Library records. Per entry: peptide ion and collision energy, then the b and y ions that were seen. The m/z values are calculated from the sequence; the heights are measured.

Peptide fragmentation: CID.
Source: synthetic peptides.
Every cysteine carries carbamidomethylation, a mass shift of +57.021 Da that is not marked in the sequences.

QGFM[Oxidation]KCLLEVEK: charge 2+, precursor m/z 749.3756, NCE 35
{276.155, 297} [y2]
{333.156, 64} [b3]
{375.224, 522} [y3]
{441.204, 5} [b7(2+)]
{480.191, 80} [b4]
{504.266, 442} [y4]
{509.784, 31} [y8(2+)]
{562.267, 121} [b9(2+)]
{583.301, 109} [y9(2+)]
{608.286, 999} [b5]
{611.802, 103} [b10(2+)]
{617.350, 214} [y5]
{656.836, 405} [y10(2+)]
{676.323, 201} [b11(2+)]
{685.346, 545} [y11(2+)]
{730.435, 370} [y6]
{768.317, 50} [b6]
{881.401, 45} [b7]
{890.465, 532} [y7]
{994.485, 183} [b8]
{1018.560, 293} [y8]
{1123.527, 246} [b9]
{1165.596, 115} [y9]
{1222.596, 136} [b10]
{1312.664, 17} [y10]
{1351.638, 176} [b11]
{1369.685, 30} [y11]

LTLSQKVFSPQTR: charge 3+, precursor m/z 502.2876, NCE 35
{175.119, 18} [y1]
{202.616, 2} [y3(2+)]
{215.139, 119} [b2]
{251.143, 80} [y4(2+)]
{276.167, 15} [y2]
{294.659, 35} [y5(2+)]
{328.223, 13} [b3]
{336.208, 5} [b6(2+)]
{368.193, 42} [y6(2+)]
{385.742, 53} [b7(2+)]
{404.225, 21} [y3]
{415.255, 17} [b4]
{459.276, 55} [b8(2+)]
{481.775, 42} [y8(2+)]
{501.278, 5} [y4]
{502.792, 3} [b9(2+)]
{543.314, 13} [b5]
{545.804, 50} [y9(2+)]
{551.319, 3} [b10(2+)]
{588.310, 133} [y5]
{589.320, 304} [y10(2+)]
{615.348, 12} [b11(2+)]
{645.862, 999} [y11(2+)]
{665.872, 6} [b12(2+)]
{671.409, 91} [b6]
{696.386, 138} [y12(2+)]
{735.378, 117} [y6]
{770.477, 37} [b7]
{834.447, 9} [y7]
{917.545, 19} [b8]
{962.542, 1} [y8]
{1004.578, 17} [b9]

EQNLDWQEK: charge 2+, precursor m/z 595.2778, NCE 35
{258.108, 60} [b2]
{276.155, 67} [y2]
{295.650, 1} [y4(2+)]
{372.151, 10} [b3]
{404.214, 130} [y3]
{409.706, 3} [y6(2+)]
{485.235, 19} [b4]
{530.757, 11} [y8(2+)]
{590.293, 44} [y4]
{600.262, 1} [b5]
{705.320, 999} [y5]
{786.342, 11} [b6]
{818.404, 92} [y6]
{914.400, 10} [b7]
{932.447, 152} [y7]
{1043.443, 11} [b8]
{1060.506, 1} [y8]

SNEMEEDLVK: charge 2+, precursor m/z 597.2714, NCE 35
{202.082, 241} [b2]
{246.181, 171} [y2]
{302.171, 1} [y5(2+)]
{331.125, 346} [b3]
{359.265, 82} [y3]
{432.213, 18} [y7(2+)]
{462.165, 171} [b4]
{474.292, 223} [y4]
{496.734, 80} [y8(2+)]
{553.755, 71} [y9(2+)]
{591.208, 20} [b5]
{603.335, 264} [y5]
{720.250, 60} [b6]
{732.377, 999} [y6]
{835.277, 52} [b7]
{863.418, 888} [y7]
{948.362, 130} [b8]
{992.461, 694} [y8]
{1047.430, 283} [b9]
{1106.503, 4} [y9]

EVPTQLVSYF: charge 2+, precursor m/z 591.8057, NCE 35
{166.086, 6} [y1]
{229.118, 13} [b2]
{326.171, 2} [b3]
{329.150, 73} [y2]
{416.182, 507} [y3]
{427.219, 135} [b4]
{515.250, 193} [y4]
{555.277, 115} [b5]
{628.334, 120} [y5]
{668.361, 229} [b6]
{756.393, 19} [y6]
{767.430, 999} [b7]
{854.462, 56} [b8]
{857.440, 1} [y7]
{954.493, 22} [y8]
{1017.525, 194} [b9]

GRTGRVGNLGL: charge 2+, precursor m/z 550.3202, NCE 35
{189.123, 145} [y2]
{214.130, 170} [b2]
{264.654, 106} [b5(2+)]
{302.207, 81} [y3]
{314.188, 51} [b6(2+)]
{315.178, 134} [b3]
{342.699, 66} [b7(2+)]
{372.199, 42} [b4]
{393.235, 21} [y8(2+)]
{399.720, 227} [b8(2+)]
{416.250, 38} [y4]
{443.759, 39} [y9(2+)]
{456.262, 177} [b9(2+)]
{473.272, 55} [y5]
{484.773, 999} [b10(2+)]
{528.300, 781} [b5]
{572.340, 42} [y6]
{627.369, 18} [b6]
{684.390, 23} [b7]
{728.441, 30} [y7]
{785.463, 287} [y8]
{798.433, 14} [b8]
{886.510, 719} [y9]
{911.517, 3} [b9]
{968.538, 129} [b10]
{1042.612, 2} [y10]

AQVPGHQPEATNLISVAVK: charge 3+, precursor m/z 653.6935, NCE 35
{200.103, 47} [b2]
{246.181, 7} [y2]
{252.163, 3} [y5(2+)]
{299.171, 73} [b3]
{308.705, 1} [y6(2+)]
{317.218, 13} [y3]
{365.247, 2} [y7(2+)]
{396.224, 2} [b4]
{408.212, 6} [b8(2+)]
{416.287, 14} [y4]
{422.269, 2} [y8(2+)]
{453.246, 6} [b5]
{472.733, 28} [b9(2+)]
{472.792, 28} [y9(2+)]
{503.319, 43} [y5]
{508.251, 30} [b10(2+)]
{508.311, 30} [y10(2+)]
{558.775, 31} [b11(2+)]
{572.832, 31} [y11(2+)]
{590.305, 25} [b6]
{615.797, 19} [b12(2+)]
{616.403, 115} [y6]
{621.359, 56} [y12(2+)]
{672.339, 124} [b13(2+)]
{685.388, 16} [y13(2+)]
{718.363, 29} [b7]
{728.881, 40} [b14(2+)]
{729.487, 61} [y7]
{753.917, 15} [y14(2+)]
{772.397, 25} [b15(2+)]
{782.428, 12} [y15(2+)]
{815.416, 12} [b8]
{830.954, 999} [y16(2+)]
{843.530, 29} [y8]
{857.450, 21} [b17(2+)]
{880.489, 429} [y17(2+)]
{906.984, 45} [b18(2+)]
{944.458, 37} [b9]
{944.518, 37} [y18(2+)]
{944.578, 37} [y9]
{1015.496, 22} [b10]
{1015.615, 22} [y10]
{1116.543, 5} [b11]
{1144.657, 2} [y11]
{1241.710, 5} [y12]
{1369.769, 1} [y13]

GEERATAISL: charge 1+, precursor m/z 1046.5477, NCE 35
{316.114, 3} [b3]
{332.218, 1} [y3]
{403.255, 1} [y4]
{472.215, 55} [b4]
{504.303, 1} [y5]
{543.252, 24} [b5]
{575.340, 3} [y6]
{644.300, 19} [b6]
{715.337, 38} [b7]
{731.441, 234} [y7]
{828.421, 81} [b8]
{860.484, 999} [y8]
{915.453, 97} [b9]
{989.526, 4} [y9]

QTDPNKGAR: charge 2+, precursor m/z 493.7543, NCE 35
{175.119, 109} [y1]
{216.140, 3} [y4(2+)]
{230.114, 13} [b2]
{246.156, 11} [y2]
{273.161, 4} [y5(2+)]
{303.178, 4} [y3]
{345.140, 4} [b3]
{371.180, 999} [b7(2+)]
{379.201, 10} [y7(2+)]
{429.725, 304} [y8(2+)]
{431.272, 11} [y4]
{442.193, 18} [b4]
{545.315, 2} [y5]
{556.236, 7} [b5]
{642.368, 1} [y6]
{684.331, 7} [b6]
{741.353, 7} [b7]
{757.395, 4} [y7]
{812.390, 10} [b8]
{858.443, 16} [y8]

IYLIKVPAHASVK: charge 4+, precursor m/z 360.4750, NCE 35
{123.594, 1} [y2(2+)]
{147.113, 10} [y1]
{167.110, 1} [y3(2+)]
{181.108, 1} [y5(3+)]
{202.629, 2} [y4(2+)]
{237.138, 8} [y7(3+)]
{246.181, 2} [y2]
{270.161, 24} [y8(3+)]
{271.158, 19} [y5(2+)]
{277.155, 46} [b2]
{306.677, 4} [y6(2+)]
{312.859, 7} [y9(3+)]
{316.213, 4} [b5(2+)]
{333.213, 14} [y3]
{355.203, 13} [y7(2+)]
{365.747, 4} [b6(2+)]
{369.562, 2} [b10(3+)]
{388.248, 253} [y11(3+)]
{390.239, 18} [b3]
{398.573, 2} [b11(3+)]
{404.250, 52} [y4]
{404.737, 52} [y8(2+)]
{414.273, 3} [b7(2+)]
{442.603, 999} [y12(3+)]
{449.792, 3} [b8(2+)]
{468.785, 25} [y9(2+)]
{503.323, 11} [b4]
{518.321, 7} [b9(2+)]
{525.327, 62} [y10(2+)]
{541.309, 20} [y5]
{581.869, 16} [y11(2+)]
{597.356, 8} [b11(2+)]
{612.346, 5} [y6]
{631.418, 3} [b5]
{663.401, 1} [y12(2+)]
{709.399, 13} [y7]
{730.486, 2} [b6]
{808.468, 5} [y8]
{898.576, 1} [b8]
{936.562, 1} [y9]